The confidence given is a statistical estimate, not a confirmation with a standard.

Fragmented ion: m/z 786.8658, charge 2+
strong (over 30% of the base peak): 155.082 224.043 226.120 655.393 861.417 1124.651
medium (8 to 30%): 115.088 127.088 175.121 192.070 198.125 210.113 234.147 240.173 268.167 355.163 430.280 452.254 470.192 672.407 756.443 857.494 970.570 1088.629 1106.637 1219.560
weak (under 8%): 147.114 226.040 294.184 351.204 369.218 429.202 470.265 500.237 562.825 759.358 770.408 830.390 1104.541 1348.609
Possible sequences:
#1 PQENGSVPTNWESK 85%
#2 other 15%
Theoretical neutral mass: 1571.7216 Da | Precursor mass error: -2.9 ppm | Intensity explained: 18% | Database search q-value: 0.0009 | Neutral mass: 1571.717 Da | Order not fixed by the main ion series: P1-Q2, G5-V7, P8-E12
Ions assigned: 147.11 -> y1, 198.13 -> a2, 226.12 -> b2, 234.15 -> y2, 355.16 -> b3, 861.42 -> y7, 1104.54 -> y10

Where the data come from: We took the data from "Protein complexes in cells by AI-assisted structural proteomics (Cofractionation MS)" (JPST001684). This one is from Bacillus subtilis subsp. subtilis str. 168. Experimental condition: strain: 168. The digest was prepared with trypsin. Instrument used: Q Exactive.